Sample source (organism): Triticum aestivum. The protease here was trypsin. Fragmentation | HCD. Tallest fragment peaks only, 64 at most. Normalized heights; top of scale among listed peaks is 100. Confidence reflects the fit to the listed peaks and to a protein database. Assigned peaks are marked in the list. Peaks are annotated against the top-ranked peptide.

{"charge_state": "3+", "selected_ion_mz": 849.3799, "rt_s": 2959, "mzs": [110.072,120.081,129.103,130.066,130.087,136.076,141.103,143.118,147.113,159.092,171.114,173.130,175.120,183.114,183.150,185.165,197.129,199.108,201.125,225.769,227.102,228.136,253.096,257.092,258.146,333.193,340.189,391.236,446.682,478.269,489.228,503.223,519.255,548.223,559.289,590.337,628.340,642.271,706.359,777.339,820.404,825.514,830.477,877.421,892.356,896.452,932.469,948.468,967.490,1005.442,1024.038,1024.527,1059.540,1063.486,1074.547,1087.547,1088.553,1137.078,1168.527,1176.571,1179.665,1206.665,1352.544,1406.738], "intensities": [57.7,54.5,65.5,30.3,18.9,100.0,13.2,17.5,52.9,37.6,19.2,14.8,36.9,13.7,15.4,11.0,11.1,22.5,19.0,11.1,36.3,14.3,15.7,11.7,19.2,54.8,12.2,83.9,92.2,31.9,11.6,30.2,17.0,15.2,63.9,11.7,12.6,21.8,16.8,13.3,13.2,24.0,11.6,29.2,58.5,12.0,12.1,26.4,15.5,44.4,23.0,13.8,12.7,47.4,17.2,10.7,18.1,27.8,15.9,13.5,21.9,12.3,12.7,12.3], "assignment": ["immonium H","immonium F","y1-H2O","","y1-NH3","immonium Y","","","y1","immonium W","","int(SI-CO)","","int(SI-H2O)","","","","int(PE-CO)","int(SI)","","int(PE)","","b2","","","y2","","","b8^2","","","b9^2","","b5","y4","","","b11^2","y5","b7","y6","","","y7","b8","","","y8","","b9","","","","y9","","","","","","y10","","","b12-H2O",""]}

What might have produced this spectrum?
N(deam)HSHATQDLYDSIDAGNFPEWK (confidence 0.98)

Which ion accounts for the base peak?
m/z 136.076 is due to immonium Y, that is, the immonium ion of tyrosine.

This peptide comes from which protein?
Catalase (CAT3, A0A3B6QCE4), residues 247 to 268 (not unique: other genes encoding it, 3).

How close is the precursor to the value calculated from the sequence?
We calculate m/z 849.3788, so the error is +1.3 ppm.